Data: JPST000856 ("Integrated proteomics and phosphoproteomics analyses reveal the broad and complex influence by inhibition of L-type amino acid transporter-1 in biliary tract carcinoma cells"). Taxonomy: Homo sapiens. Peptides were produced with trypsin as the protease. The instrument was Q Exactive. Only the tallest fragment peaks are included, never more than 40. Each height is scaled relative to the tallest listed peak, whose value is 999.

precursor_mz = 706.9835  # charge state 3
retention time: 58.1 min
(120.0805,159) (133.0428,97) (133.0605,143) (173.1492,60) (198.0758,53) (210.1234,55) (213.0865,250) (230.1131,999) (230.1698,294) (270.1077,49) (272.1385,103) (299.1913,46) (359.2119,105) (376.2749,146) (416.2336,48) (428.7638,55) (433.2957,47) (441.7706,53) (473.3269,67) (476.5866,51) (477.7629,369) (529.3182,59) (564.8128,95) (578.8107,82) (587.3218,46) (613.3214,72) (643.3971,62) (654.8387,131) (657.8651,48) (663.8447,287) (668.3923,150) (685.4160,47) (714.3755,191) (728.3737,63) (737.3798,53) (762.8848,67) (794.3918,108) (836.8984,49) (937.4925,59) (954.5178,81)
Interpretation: (+229.16)-EGLRPGDTTS(+79.97)TFC(+57.02)GTPN, 0.75; alternatively (+229.16)-EGLRPGDTTST(+79.97)FC(+57.02)GTPN, 0.10; alternatively (+229.16)-EGLRPGDT(+79.97)TSTFC(+57.02)GTPN, 0.05; alternatively (+229.16)-EGLRPGDTT(+79.97)STFC(+57.02)GTPN, 0.05
These differ only in where the modification sits.
Protein: Protein kinase C iota type (PRKCI, P41743)
Position in protein: 402-418
Species: Homo sapiens
Observed mass: 2117.929 Da
Fragment annotation for the leading candidate:
m/z 133.0605: y1
m/z 230.1131: y2
m/z 359.2119: b1
m/z 416.2336: b2
m/z 529.3182: b3
m/z 685.4160: b4
m/z 954.5178: b7
m/z 477.7629: b7^2+
m/z 578.8107: b9^2+
m/z 213.0865: y2-NH3
m/z 668.3923: b4-NH3
m/z 937.4925: b7-NH3
m/z 613.3214: b10-H3PO4^2+
m/z 663.8447: b11-H3PO4^2+
m/z 737.3798: b12-H3PO4^2+
m/z 270.1077: int(PGD)
m/z 120.0805: immonium F
m/z 133.0428: immonium C(cam)
m/z 230.1698: tag ion